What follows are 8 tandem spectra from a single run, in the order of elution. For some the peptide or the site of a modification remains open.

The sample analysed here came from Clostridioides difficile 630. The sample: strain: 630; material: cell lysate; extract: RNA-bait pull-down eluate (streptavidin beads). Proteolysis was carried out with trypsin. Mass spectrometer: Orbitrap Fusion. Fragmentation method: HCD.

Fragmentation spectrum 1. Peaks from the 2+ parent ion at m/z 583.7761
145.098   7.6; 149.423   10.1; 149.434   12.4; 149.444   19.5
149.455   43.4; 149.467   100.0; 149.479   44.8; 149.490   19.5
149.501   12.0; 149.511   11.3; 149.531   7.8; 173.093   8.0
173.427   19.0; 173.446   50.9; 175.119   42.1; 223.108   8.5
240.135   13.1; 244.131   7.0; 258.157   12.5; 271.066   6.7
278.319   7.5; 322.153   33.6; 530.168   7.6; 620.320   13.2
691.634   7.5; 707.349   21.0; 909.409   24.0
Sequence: EKSDSPSNFR (confidence 90%)
Marked peaks: y1 175.119 | b2-H2O 240.135 | y5 620.320 | y6 707.349 | y8 909.409

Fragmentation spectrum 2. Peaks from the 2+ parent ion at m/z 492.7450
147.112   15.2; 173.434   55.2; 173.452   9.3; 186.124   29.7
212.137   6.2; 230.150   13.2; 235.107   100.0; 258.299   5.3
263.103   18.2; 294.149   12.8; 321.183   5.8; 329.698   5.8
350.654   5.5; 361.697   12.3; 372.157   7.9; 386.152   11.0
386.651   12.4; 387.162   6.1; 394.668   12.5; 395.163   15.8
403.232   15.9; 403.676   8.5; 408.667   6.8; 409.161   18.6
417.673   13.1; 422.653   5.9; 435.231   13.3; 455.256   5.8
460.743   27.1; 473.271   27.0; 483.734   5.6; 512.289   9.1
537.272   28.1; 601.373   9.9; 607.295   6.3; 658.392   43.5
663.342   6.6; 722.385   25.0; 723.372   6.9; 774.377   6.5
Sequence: DFGKGSVM(+15.99)K (confidence 75%)
Marked peaks: y1 147.112 | y2-CH4SO 230.150 | a2 235.107 | b2 263.103 | y2 294.149 | y7-CH4SO++ 329.698 | y7++ 361.697 | y8-CH4SO++ 403.232 | y8++ 435.231 | parent-CH4SO++ 460.743 | y5-CH4SO 473.271 | parent-H2O++ 483.734 | y5 537.272 | y7-CH4SO 658.392 | y7 722.385 | b8-CH4SO 774.377

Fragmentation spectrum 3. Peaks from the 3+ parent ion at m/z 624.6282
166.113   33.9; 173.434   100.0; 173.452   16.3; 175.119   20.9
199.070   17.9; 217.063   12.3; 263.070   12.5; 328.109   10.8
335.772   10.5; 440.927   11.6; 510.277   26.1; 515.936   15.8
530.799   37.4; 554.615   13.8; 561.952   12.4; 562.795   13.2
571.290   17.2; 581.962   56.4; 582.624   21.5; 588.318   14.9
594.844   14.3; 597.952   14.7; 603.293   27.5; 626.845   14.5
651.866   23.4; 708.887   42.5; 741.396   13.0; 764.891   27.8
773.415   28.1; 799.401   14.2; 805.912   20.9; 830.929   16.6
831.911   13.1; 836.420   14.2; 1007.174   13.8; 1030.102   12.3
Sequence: M(+15.99)DENNKYM(+15.99)IIAGERR (confidence 80%)
Marked peaks: y2++ 166.113 | y1 175.119 | b2-CH4SO 199.070 | b2 263.070 | y9-CH4SO++ 530.799 | y9++ 562.795 | y5-NH3 571.290 | y5 588.318 | y10-CH4SO++ 594.844 | parent-CH4SO+++ 603.293 | y10++ 626.845

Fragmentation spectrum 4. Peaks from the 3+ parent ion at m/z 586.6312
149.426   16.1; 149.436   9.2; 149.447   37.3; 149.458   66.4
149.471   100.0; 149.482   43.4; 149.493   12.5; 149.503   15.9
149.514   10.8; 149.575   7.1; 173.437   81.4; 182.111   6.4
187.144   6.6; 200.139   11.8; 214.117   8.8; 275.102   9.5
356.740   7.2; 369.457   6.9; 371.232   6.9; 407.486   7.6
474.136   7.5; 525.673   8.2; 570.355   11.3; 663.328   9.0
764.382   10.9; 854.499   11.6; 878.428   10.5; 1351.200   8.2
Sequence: AKTIGVM(+15.99)YNTSEVNSK (confidence 90%)
Marked peaks: b2 200.139 | b6 570.355 | y6 663.328 | y7 764.382 | y8 878.428

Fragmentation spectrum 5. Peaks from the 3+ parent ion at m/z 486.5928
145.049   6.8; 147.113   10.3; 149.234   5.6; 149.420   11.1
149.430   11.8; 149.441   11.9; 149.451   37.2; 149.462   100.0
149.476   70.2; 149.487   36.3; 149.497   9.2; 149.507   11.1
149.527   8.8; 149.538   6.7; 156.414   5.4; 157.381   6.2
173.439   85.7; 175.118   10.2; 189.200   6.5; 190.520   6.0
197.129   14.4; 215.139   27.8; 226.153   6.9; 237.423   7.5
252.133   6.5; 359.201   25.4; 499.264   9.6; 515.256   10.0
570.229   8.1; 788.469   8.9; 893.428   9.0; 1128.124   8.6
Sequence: unidentified

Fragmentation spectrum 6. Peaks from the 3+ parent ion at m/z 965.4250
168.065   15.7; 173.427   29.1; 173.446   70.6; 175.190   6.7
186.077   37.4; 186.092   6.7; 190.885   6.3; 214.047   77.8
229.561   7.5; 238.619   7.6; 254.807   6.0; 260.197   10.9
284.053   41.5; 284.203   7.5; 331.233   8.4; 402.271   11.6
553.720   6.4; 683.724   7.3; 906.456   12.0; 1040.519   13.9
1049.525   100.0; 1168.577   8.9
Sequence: no reliable match

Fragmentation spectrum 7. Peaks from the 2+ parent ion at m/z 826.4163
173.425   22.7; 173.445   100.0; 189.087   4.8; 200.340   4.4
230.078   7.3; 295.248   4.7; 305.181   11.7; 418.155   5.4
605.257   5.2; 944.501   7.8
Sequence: TSDNLLDIM(+15.99)QTVTGK (confidence 60%)
Marked peaks: b2 189.087 | y3 305.181 | b4 418.155 | y9-CH4SO 944.501

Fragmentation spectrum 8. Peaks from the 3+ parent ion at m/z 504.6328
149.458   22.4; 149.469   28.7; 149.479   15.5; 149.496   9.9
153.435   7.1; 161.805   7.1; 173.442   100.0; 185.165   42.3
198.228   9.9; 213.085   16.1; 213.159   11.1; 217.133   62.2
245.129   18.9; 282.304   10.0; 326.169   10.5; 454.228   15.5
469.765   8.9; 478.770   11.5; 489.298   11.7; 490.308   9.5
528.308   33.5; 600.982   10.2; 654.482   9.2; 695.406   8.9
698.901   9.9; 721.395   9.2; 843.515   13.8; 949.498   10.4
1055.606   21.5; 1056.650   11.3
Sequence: VIPFPDLQLKKDV (confidence 85%)
Marked peaks: a2 185.165 | b2 213.159 | internal PDL 326.169 | internal PDLQ 454.228 | y4 489.298 | y9++ 528.308 | internal PDLQLK 695.406 | y7 843.515 | y9 1055.606